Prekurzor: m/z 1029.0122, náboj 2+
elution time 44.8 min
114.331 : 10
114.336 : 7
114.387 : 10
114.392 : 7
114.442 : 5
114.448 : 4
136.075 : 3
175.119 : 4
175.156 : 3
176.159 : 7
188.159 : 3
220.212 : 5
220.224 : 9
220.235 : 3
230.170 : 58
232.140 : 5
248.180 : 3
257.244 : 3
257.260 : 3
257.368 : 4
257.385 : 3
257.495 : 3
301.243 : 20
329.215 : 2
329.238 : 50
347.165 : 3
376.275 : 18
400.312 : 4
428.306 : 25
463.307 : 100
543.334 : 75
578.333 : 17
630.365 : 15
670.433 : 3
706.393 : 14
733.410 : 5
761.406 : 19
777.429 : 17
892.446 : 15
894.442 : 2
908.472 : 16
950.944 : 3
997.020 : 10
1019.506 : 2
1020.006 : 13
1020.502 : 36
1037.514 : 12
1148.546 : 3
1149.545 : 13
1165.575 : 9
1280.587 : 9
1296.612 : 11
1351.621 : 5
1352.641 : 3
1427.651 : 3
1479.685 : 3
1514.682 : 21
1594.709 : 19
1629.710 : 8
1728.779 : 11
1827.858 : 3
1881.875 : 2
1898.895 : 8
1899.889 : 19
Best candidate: (tmt)-VVDSMMQEMAQDSK(tmt), 0.99
Modified residues: a TMT 6/10/11-plex tag on the N-terminus and a TMT 6/10/11-plex tag on K14
Mass error: +2.6 ppm
Backbone bonds with an ion: 13 of 13
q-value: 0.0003
Interpreted peaks: 376.28: y1 | 463.31: y2 | 578.33: y3 | 706.39: y4 | 777.43: y5 | 908.47: y6 | 1037.51: y7 | 1165.58: y8 | 1296.61: y9 | 1427.65: y10 | 1514.68: y11 | 1629.71: y12 | 1728.78: y13 | 329.24: b1 | 428.31: b2 | 543.33: b3 | 630.37: b4 | 761.41: b5 | 892.45: b6 | 1020.50: b7 | 1149.55: b8 | 1280.59: b9 | 1351.62: b10 | 1479.69: b11 | 1594.71: b12 | 1019.51: y7-H2O | 1148.55: y8-NH3 | 301.24: a1 | 400.31: a2 | 733.41: a5 | 1020.01: precursor-H2O²⁺ | 230.17: cleaved tag

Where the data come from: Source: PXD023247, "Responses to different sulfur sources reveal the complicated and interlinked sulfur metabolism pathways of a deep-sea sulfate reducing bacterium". In terms of species, the sample is from Oceanidesulfovibrio marinus. Sample details: run type: fraction series; strain: CS1; material: cells. Enzyme used for proteolysis: trypsin. Spectra were recorded on Q Exactive Plus using HCD fragmentation.